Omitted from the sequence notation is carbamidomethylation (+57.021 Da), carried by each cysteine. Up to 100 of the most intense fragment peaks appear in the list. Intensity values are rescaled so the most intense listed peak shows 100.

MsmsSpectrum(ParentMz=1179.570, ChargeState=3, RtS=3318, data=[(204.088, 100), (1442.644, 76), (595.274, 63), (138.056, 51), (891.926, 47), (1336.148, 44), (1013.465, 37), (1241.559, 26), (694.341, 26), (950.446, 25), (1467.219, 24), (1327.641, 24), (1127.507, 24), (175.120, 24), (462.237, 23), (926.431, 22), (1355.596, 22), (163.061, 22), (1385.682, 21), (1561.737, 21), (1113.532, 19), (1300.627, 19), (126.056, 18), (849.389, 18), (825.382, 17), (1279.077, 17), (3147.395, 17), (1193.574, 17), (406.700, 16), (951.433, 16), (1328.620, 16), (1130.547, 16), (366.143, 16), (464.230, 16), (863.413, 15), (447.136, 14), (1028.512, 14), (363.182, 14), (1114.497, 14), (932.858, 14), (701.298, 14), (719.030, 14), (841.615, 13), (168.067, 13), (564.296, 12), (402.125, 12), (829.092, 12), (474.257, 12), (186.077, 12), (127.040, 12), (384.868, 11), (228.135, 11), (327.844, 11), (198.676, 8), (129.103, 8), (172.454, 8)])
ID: LNSTGMYVANTKPGGFTIEISNNNSTMVMTGMR 99%
Mods: none | Elemental formula: C148H242N42O50S4 | Intensity explained: 43% | Species: Homo sapiens
Annotated peaks:
y1: 175.120
b2: 228.135
y3: 363.182
y4: 464.230
y5: 595.274
y6: 694.341
y7: 825.382
b8-NH3: 849.389
y8: 926.431
y9: 1013.465
y10: 1127.507
y11: 1241.559
y24²⁺: 1300.627
y25-NH3²⁺: 1327.641
y25²⁺: 1336.148
y12: 1355.596
y26²⁺: 1385.682
y13: 1442.644
y27²⁺: 1467.219

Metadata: The specimen is from Homo sapiens. Digestion protease: trypsin. Ion dissociation was performed by HCD.